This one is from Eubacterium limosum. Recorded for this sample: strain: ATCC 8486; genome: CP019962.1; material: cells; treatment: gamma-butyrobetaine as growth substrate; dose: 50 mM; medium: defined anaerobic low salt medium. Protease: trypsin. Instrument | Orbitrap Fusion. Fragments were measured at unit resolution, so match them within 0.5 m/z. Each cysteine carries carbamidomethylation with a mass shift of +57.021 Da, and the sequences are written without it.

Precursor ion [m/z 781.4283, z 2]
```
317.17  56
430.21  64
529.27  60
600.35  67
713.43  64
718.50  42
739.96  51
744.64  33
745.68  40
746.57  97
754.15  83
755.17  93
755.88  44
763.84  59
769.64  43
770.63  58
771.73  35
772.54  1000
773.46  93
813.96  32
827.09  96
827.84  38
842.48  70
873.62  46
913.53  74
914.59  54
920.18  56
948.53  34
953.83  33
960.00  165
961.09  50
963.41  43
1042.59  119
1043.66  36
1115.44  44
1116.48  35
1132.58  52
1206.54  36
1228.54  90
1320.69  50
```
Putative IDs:
1. QIDYEAELAVIIGK (prob. 0.99)
Mods: none | Elemental formula: C71H116N16O23 | Calculated mass: 1560.8399 Da | Error: +1.4 ppm | Matched intensity: 58% | Stretches of unproven order: Q1-I2, D3-Y4, I12-K14
Ion assignments: parent-H2O^2 = 772.54, y10 = 1042.59, b11-NH3 = 1228.54, y9 = 913.53, y8 = 842.48, y6 = 600.35, y4 = 430.21, y7 = 713.43, y5 = 529.27, y3 = 317.17, y9 iso1 = 914.59, b10 = 1132.58, y12 = 1320.69, b10-NH3 = 1115.44, y10 iso1 = 1043.66, b10-NH3 iso1 = 1116.48